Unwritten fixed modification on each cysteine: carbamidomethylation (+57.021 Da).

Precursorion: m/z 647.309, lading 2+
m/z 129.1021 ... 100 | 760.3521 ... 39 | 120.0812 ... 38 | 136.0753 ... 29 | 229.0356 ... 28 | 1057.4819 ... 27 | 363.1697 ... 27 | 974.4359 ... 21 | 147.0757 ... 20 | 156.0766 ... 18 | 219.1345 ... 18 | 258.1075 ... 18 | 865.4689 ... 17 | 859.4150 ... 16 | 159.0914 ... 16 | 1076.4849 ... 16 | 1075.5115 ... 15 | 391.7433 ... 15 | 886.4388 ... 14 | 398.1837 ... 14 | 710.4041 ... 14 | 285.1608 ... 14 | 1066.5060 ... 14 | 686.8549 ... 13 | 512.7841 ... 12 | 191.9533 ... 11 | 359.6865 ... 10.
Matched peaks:
* 159.0914 = immonium W
* 219.1345 = y2
* 363.1697 = b3
* 398.1837 = internal PWN
* 760.3521 = b6
* 859.4150 = b7
* 974.4359 = b8
* 1057.4819 = b9-H2O
Putative peptide: KSM[Oxidation]PWNVDTLS (prob. 0.99)
Mods: oxidation on M3
Chemical formula: C56H88N14O19S
Calculated monoisotopic mass: 1292.6071 Da

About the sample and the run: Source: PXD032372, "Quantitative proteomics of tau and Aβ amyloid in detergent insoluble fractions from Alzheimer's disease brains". The specimen is from Homo sapiens. The sample: material: frontal cortex; clinical group: Alzheimer's disease. The proteins underwent Lys-N digestion. These are HCD spectra acquired on Orbitrap Eclipse.